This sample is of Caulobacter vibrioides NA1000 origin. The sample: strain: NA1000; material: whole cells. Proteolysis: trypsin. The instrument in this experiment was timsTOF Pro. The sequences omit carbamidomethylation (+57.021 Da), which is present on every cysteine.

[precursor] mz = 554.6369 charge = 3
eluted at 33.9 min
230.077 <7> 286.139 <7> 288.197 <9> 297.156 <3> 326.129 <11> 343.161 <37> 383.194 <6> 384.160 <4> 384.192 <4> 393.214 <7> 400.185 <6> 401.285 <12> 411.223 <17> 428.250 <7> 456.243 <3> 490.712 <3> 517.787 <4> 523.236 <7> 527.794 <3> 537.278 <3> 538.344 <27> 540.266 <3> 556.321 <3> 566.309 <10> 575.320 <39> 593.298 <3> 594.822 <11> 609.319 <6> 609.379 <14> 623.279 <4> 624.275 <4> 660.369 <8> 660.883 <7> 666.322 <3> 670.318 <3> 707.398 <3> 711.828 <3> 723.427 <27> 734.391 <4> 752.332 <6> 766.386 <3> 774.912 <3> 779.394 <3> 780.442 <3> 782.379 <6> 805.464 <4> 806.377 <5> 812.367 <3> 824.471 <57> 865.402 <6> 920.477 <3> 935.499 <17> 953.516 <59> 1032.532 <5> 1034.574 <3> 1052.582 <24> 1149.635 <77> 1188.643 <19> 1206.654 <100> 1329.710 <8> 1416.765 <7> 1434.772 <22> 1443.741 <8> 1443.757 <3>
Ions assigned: 401.285 y3; 538.344 y4; 609.379 y5; 723.427 y6; 824.471 y7; 953.516 y8; 1052.582 y9; 1149.635 y10; 575.320 y10++; 1206.654 y11; 660.369 y12++; 1434.772 y13; 774.912 y14++; 343.161 b3; 456.243 b4; 935.499 y8-H2O; 1034.574 y9-H2O; 517.787 y9-H2O++; 566.309 y10-H2O++; 1188.643 y11-H2O; 594.822 y11-H2O++; 1416.765 y13-H2O; 766.386 y14-NH3++; 326.129 b3-NH3; 593.298 b6-NH3; 428.250 a4; 230.077 internal-ND; 286.139 internal-DLG; 383.194 internal-DLGP
Candidates, best first:
- INDLGPVETNAHLLR (99%)
Mods: none; Elemental formula: C72H120N22O23; Monoisotopic mass: 1660.8897 Da; Matched intensity: 79%; Observed mass: 1660.889 Da; Order not fixed by the main ion series: L13-R15